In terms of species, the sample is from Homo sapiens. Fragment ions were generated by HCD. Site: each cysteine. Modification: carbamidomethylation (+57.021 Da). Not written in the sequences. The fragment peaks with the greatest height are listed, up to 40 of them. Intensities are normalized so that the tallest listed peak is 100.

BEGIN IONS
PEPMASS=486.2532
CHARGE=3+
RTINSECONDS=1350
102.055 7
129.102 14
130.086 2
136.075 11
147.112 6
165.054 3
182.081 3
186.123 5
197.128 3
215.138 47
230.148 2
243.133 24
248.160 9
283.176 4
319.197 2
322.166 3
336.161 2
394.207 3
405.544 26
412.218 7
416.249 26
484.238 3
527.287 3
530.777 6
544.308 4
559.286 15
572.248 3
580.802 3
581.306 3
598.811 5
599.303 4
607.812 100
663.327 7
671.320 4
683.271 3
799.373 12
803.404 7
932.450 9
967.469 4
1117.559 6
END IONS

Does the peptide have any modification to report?
None.

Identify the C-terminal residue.
Lysine, symbol K.

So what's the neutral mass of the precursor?
1455.738 Da. Working: subtract the proton mass 1.00728 from the m/z, then multiply by 3.

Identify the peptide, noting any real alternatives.
LEPGKECVQPATK [almost certain, 99%]

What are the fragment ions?
  147.11 y1+
  248.16 y2+
  319.20 y3+
  416.25 y4+
  544.31 y5+
  803.40 y7+
  932.45 y8+
  530.78 y9++
  1117.56 y10+
  559.29 y10++
  607.81 y11++
  405.54 y11+++
  243.13 b2+
  129.10 y1-H2O+
  130.09 y1-NH3+
  230.15 y2-H2O+
  598.81 y11-H2O++
  599.30 y11-NH3++
  663.33 y12-H2O++
  215.14 a2+
  186.12 internal-GK
  283.18 internal-PGK
  412.22 internal-EPGK
  572.25 internal-PGKEC
  671.32 internal-PGKECV
  102.06 imm(E)